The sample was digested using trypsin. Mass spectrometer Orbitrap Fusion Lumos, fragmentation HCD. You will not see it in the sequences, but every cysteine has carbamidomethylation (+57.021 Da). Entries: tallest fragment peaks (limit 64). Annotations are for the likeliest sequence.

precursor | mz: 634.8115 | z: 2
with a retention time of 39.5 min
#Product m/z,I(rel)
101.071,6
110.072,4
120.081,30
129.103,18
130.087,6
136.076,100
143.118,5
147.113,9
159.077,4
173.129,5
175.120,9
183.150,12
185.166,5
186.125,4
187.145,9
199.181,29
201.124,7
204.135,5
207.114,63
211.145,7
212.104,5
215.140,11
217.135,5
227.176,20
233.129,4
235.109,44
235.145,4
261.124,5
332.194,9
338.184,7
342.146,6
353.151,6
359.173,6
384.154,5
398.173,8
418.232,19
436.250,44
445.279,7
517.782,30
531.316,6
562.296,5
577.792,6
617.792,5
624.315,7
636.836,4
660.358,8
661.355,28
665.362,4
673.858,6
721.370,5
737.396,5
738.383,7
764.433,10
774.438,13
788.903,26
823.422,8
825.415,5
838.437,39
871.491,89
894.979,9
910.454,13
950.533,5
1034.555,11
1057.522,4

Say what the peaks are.
147.113: y1, 418.232: y4, 531.316: y5, 660.358: y6, 823.422: y7, 910.454: y8, 1057.522: y9, 577.792: y10(2+), 212.104: b2, 359.173: b3, 129.103: y1-H2O, 130.087: y1-NH3, 342.146: b3-NH3, 398.173: int(FSY), 120.081: Imm-F, 136.076: Imm-Y

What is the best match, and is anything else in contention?
NPFSYELPSSK (99%)

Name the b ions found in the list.
b2 and b3.

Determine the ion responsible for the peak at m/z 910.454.
m/z: 910.454 | Ion: y8 | Description: the last 8 residues (SYELPSSK), charge 1+

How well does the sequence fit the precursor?
Against the calculated m/z of 634.8115, the error is 0.0 ppm.

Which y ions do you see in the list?
y1, y4, y5, y6, y7, y8, y9 and y10.